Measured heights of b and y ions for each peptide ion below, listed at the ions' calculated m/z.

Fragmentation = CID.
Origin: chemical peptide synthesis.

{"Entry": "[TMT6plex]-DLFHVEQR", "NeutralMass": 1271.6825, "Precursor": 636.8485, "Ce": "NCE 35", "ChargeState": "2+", "x": [303.178,345.197,371.708,408.212,421.242,432.220,458.281,464.754,485.763,531.289,549.793,605.350,668.347,742.409,815.416,841.477,928.500,970.520,1098.578], "abundance": [0.650,0.360,0.110,0.010,0.060,0.070,0.180,0.010,0.130,0.080,0.200,0.360,0.220,0.330,0.230,0.310,0.410,1.000,0.160], "ion": ["y2","b1","b4 2+","y6 2+","b5 2+","y3","b2","y7 2+","b6 2+","y4","b7 2+","b3","y5","b4","y6","b5","y7","b6","b7"]}

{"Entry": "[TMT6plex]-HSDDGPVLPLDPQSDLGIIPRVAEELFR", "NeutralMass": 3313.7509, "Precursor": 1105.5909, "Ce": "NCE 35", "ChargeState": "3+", "x": [435.271,564.314,569.288,684.315,700.406,741.336,756.948,937.458,970.534,1050.542,1084.589,1133.115,1260.679,1287.718,1316.229,1373.742,1375.706,1440.751,1474.772,1512.890,1570.827,1802.876,1940.060], "abundance": [0.018,0.053,0.088,0.298,0.018,0.035,0.228,0.053,1.000,0.158,0.088,0.088,0.018,0.035,0.526,0.140,0.667,0.035,0.053,0.035,0.035,0.053,0.018], "ion": ["y3","y4","b3","b4","y12 2+","b5","y13 2+","b7","y17 2+","b8","y19 2+","y20 2+","b10","y23 2+","y24 2+","y25 2+","b11","b25 2+","y27 2+","y13","b27 2+","b15","y17"]}

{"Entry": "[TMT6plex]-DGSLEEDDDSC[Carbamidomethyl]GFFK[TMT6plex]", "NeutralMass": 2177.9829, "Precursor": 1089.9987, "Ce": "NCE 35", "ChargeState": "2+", "x": [345.197,376.276,402.219,489.251,523.344,602.335,670.413,727.434,731.377,860.420,887.465,974.497,975.447,1204.551,1205.501,1292.533,1319.578,1448.620,1452.563,1509.585,1577.663,1656.653,1690.747,1777.779,1803.722,1834.800], "abundance": [0.140,0.100,0.020,0.110,0.150,0.090,0.060,0.120,0.210,0.150,0.080,1.000,0.820,0.380,0.770,0.030,0.170,0.130,0.040,0.040,0.070,0.070,0.040,0.010,0.060,0.130], "ion": ["b1","y1","b2","b3","y2","b4","y3","y4","b5","b6","y5","y6","b7","y8","b9","b10","y9","y10","b11","b12","y11","b13","y12","y13","b14","y14"]}

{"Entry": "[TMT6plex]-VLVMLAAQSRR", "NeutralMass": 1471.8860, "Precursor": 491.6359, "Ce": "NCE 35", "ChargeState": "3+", "x": [175.119,209.630,273.659,309.178,329.239,331.220,344.696,401.238,418.252,442.323,466.758,516.293,541.391,546.311,572.835,617.348,649.894,672.432,688.385,785.516,801.469,856.553,927.590,1055.648,1142.681], "abundance": [0.160,0.010,0.020,0.070,0.070,0.030,0.090,0.180,0.080,0.120,0.070,0.050,0.480,0.070,0.330,0.100,0.850,1.000,0.080,0.270,0.020,0.110,0.050,0.010,0.010], "ion": ["y1","y3 2+","y4 2+","y5 2+","b1","y2","y6 2+","y7 2+","y3","b2","y8 2+","y9 2+","b3","y4","y10 2+","y5","b10 2+","b4","y6","b5","y7","b6","b7","b8","b9"]}

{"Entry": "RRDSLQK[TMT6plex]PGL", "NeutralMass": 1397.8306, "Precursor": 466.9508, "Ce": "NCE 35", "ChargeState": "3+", "x": [157.108,189.123,214.622,258.138,286.176,313.210,314.680,378.709,386.250,428.236,442.792,486.308,515.268,543.821,557.338,605.865,621.872,634.375,643.434,756.411,771.493,884.577,971.609], "abundance": [0.131,0.043,1.000,0.174,0.870,0.174,0.087,0.522,0.131,0.087,0.131,0.131,0.043,0.174,0.652,0.131,1.000,0.304,0.348,0.087,0.043,0.087,0.435], "ion": ["b2 2+","y2","b3 2+","b4 2+","y3","b2","b5 2+","b6 2+","y5 2+","b3","y6 2+","y7 2+","b4","y8 2+","b7 2+","b8 2+","y9 2+","b9 2+","y4","b6","y5","y6","y7"]}

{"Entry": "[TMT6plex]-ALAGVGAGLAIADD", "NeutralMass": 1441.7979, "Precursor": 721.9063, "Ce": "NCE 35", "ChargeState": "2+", "x": [249.072,301.207,320.109,414.291,433.193,485.328,504.230,542.350,617.314,641.418,674.336,698.440,745.373,769.477,802.394,826.498,901.463,939.582,958.484,1010.620,1029.521,1123.704,1142.605,1194.741], "abundance": [0.174,0.174,0.391,0.478,0.478,0.609,0.435,0.391,0.217,0.913,0.696,0.696,0.130,0.435,0.478,0.565,0.130,1.000,0.348,1.000,0.087,0.739,0.130,0.043], "ion": ["y2","b1","y3","b2","y4","b3","y5","b4","y6","b5","y7","b6","y8","b7","y9","b8","y10","b9","y11","b10","y12","b11","y13","b12"]}

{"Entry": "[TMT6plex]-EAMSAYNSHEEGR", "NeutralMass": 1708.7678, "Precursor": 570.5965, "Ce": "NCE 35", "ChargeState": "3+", "x": [175.119,232.140,245.616,314.146,357.662,359.213,361.183,414.683,430.250,490.226,496.215,531.734,561.290,575.250,610.782,627.284,640.770,648.322,675.303,676.288,714.317,719.360,739.825,768.335,828.359,882.423,991.423,996.466,1062.460,1083.498], "abundance": [0.100,0.090,0.030,0.090,0.070,0.070,0.110,0.100,0.030,0.290,0.200,0.550,1.000,0.020,0.140,0.170,0.050,0.220,0.170,0.080,0.170,0.340,0.230,0.160,0.160,0.080,0.020,0.040,0.020,0.020], "ion": ["y1","y2","y4 2+","y5 2+","y6 2+","b1","y3","y7 2+","b2","y4","y8 2+","y9 2+","b3","y10 2+","b9 2+","y5","y11 2+","b4","b10 2+","y12 2+","y6","b5","b11 2+","b12 2+","y7","b6","y8","b7","y9","b8"]}

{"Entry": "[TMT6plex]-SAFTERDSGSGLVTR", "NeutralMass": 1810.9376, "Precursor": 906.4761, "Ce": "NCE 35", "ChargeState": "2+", "x": [317.202,375.235,388.239,488.319,518.767,524.281,535.308,545.341,632.373,636.355,639.326,662.820,689.394,712.860,719.362,748.379,765.398,768.896,776.426,819.420,891.453,921.499,1036.526,1047.554,1123.558,1176.597,1180.580,1267.612,1277.644,1324.633,1437.717,1536.786,1637.833], "abundance": [0.029,0.014,0.043,0.029,0.043,0.029,0.057,0.029,0.043,0.057,0.029,0.043,0.071,0.014,0.129,0.043,0.286,0.171,1.000,0.271,0.486,0.086,0.814,0.157,0.043,0.014,0.014,0.014,0.014,0.057,0.043,0.043,0.157], "ion": ["b1","y3","b2","y4","b7 2+","y10 2+","b3","y5","y6","b4","y12 2+","b11 2+","y7","y13 2+","b12 2+","y14 2+","b5","b13 2+","y8","b14 2+","y9","b6","b7","y10","b8","y11","b9","b10","y12","b11","b12","b13","b14"]}

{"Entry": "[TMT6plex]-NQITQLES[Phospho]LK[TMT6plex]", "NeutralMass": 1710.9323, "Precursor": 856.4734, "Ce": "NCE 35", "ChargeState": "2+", "x": [344.213,376.276,472.272,489.360,513.775,585.356,620.841,656.358,684.870,686.403,785.401,814.462,898.485,927.546,1026.543,1056.589,1127.591,1240.675,1336.671,1368.734], "abundance": [0.121,1.000,0.303,0.727,0.954,0.273,0.030,0.197,0.151,0.197,0.409,0.636,0.076,0.182,0.045,0.424,0.197,0.106,0.061,0.030], "ion": ["b1","y1","b2","y2","y6 2+","b3","y8 2+","y3","y9 2+","b4","y4","b5","y5","b6","y6","b7","y7","y8","b9","y9"]}

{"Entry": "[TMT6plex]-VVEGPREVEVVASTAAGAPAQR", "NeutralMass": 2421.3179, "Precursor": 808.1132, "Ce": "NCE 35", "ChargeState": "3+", "x": [300.167,329.239,374.215,428.307,434.266,465.244,471.267,498.787,542.305,548.322,550.296,557.350,599.326,612.843,614.371,662.377,664.352,670.363,711.911,713.886,741.400,747.430,778.407,790.946,841.470,842.448,856.458,876.988,904.984,912.507,929.480,933.495,941.018,976.536,996.568,998.016,1000.517,1025.062,1047.551,1060.581,1095.636,1099.585,1124.610,1198.654,1224.679,1323.747,1327.696,1422.815,1426.765,1493.853,1555.807], "abundance": [0.013,0.145,0.013,0.132,0.053,0.066,0.290,0.079,0.132,0.053,0.039,0.382,0.526,0.395,0.079,0.368,0.053,0.526,0.605,0.079,0.434,0.619,0.171,0.540,0.171,0.158,0.053,0.197,0.079,0.631,0.368,1.000,0.276,0.553,0.026,0.053,0.329,0.132,0.329,0.053,0.026,0.158,0.171,0.145,0.066,0.066,0.039,0.039,0.013,0.053,0.026], "ion": ["y6 2+","b1","y3","b2","b6 2+","y10 2+","y4","b7 2+","y5","b8 2+","y12 2+","b3","y6","b9 2+","b4","b10 2+","y14 2+","y7","b11 2+","y15 2+","y8","b12 2+","y16 2+","b13 2+","b14 2+","y9","y17 2+","b15 2+","y18 2+","b16 2+","y10","y19 2+","b17 2+","b18 2+","b7","y20 2+","y11","b19 2+","y21 2+","b20 2+","b8","y12","b21 2+","y13","b9","b10","y14","b11","y15","b12","y16"]}

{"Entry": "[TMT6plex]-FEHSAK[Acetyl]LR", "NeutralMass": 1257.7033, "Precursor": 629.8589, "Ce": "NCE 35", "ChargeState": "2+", "x": [288.203,308.692,365.690,377.239,401.208,441.743,458.309,486.261,506.281,529.346,542.803,616.378,643.340,730.372,753.437,801.409,882.479,971.515,1084.599], "abundance": [0.120,0.040,0.030,0.510,0.160,0.490,0.240,1.000,0.830,0.730,0.270,0.880,0.320,0.180,0.660,0.270,0.360,0.260,0.450], "ion": ["y2","y5 2+","b4 2+","b1","b5 2+","y7 2+","y3","b6 2+","b2","y4","b7 2+","y5","b3","b4","y6","b5","y7","b6","b7"]}

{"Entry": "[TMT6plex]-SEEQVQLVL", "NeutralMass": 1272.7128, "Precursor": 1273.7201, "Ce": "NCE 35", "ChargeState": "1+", "x": [446.245,575.287,703.346,802.414,930.473,1043.557,1142.625], "abundance": [0.020,0.050,0.140,0.210,0.360,0.650,1.000], "ion": ["b2","b3","b4","b5","b6","b7","b8"]}

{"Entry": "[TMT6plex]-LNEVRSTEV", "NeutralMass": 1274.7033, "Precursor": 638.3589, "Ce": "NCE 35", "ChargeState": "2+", "x": [247.129,343.254,421.258,435.209,457.297,464.774,467.235,515.298,579.819,586.340,591.310,685.408,690.378,819.421,841.509,928.541,933.464,1029.589], "abundance": [0.010,0.150,0.220,0.020,0.150,0.070,0.010,0.100,0.800,1.000,0.160,0.210,0.940,0.060,0.010,0.010,0.270,0.030], "ion": ["y2","b1","b5 2+","y4","b2","b6 2+","y8 2+","b7 2+","b8 2+","b3","y5","b4","y6","y7","b5","b6","y8","b7"]}